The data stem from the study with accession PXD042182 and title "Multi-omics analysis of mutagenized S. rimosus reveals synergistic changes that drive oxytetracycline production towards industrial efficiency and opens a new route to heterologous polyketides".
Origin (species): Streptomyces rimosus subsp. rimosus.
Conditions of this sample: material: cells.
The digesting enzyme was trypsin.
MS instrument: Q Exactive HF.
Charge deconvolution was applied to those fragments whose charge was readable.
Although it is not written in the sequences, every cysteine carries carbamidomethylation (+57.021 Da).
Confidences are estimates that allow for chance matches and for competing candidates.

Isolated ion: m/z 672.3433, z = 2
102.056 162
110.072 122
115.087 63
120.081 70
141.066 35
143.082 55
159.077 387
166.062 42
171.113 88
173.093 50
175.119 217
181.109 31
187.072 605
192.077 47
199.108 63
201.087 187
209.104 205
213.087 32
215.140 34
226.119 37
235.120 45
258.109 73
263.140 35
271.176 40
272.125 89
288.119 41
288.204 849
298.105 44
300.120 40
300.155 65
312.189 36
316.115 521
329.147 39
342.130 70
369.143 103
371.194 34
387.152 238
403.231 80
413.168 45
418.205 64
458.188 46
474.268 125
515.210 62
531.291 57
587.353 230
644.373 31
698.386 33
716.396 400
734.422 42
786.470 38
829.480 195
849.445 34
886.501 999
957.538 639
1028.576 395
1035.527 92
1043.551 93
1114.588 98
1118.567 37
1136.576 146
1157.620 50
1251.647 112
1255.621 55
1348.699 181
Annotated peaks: 886.50 (y8) | 288.20 (y2) | 957.54 (y9) | 187.07 (b2) | 316.12 (b3) | 716.40 (y6) | 1028.58 (y10) | 159.08 (a2) | 387.15 (b4) | 587.35 (y5) | 175.12 (y1) | 829.48 (y7) | 201.09 (internal AE) | 102.06 (immonium E) | 474.27 (y4) | 369.14 (b4-18) | 272.13 (internal AEA) | 171.11 (internal GL) | 403.23 (y3) | 300.16 (internal GLE) | 115.09 (internal AA-28) | 515.21 (b6) | 143.08 (internal AA) | 1157.62 (y11) | 173.09 (internal AE-28) | 458.19 (b5) | 298.11 (b3-18) | 288.12 (a3) | 271.18 (y2-17) | 329.15 (internal EAAG) | 371.19 (internal AGLE) | 698.39 (y6-18)
Top hit: DAEAAGLEIADLR
Confidence: 0.99
Could also be: nothing close
Modified residues: none; Backbone bonds with an ion: 11 of 12; Taxon: Streptomyces rimosus; Precursor neutral mass: 1342.672 Da; Residues whose order the peaks leave open: D1-A2